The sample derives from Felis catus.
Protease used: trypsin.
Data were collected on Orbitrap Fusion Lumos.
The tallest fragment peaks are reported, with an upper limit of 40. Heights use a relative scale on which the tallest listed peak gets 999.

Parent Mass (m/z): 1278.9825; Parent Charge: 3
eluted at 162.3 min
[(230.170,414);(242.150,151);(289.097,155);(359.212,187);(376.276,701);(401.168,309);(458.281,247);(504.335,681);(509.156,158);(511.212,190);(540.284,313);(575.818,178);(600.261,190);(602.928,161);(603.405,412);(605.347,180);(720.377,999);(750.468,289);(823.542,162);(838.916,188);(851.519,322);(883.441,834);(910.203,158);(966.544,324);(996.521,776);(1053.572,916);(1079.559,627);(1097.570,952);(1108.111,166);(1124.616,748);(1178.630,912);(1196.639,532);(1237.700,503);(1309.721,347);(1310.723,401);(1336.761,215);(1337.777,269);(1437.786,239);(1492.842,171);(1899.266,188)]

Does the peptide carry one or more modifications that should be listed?
The answer is yes: a TMT 6/10/11-plex tag on the N-terminus, carbamidomethylation on C11, carbamidomethylation on C12 and a TMT 6/10/11-plex tag on K31.

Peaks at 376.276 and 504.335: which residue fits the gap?
The gap amounts to 128.059; the matching residue is glutamine (Q) at residue mass 128.059.

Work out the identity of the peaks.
[(230.170, "tag ion"), (242.150, "internal LQ"), (289.097, "internal QC(cam)"), (359.212, "b(1)"), (376.276, "y(1)"), (401.168, "internal PTSD"), (458.281, "b(2)"), (504.335, "y(2)"), (603.405, "y(3)"), (605.347, "b(3)"), (720.377, "b(4)"), (750.468, "y(4)"), (851.519, "y(5)"), (883.441, "b(5)"), (966.544, "y(6)"), (996.521, "b(6)"), (1053.572, "y(7)"), (1079.559, "b(7)-H2O"), (1097.570, "b(7)"), (1124.616, "y(8)"), (1178.630, "b(8)-H2O"), (1196.639, "b(8)"), (1237.700, "y(9)"), (1309.721, "b(9)"), (1310.723, "b(9) iso1"), (1336.761, "y(10)"), (1437.786, "b(10)")]

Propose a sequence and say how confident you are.
(tmt)-EVFDYLTVLQC(cam)C(cam)PTSDGAAAAVLASDTFVQK(tmt) - 99%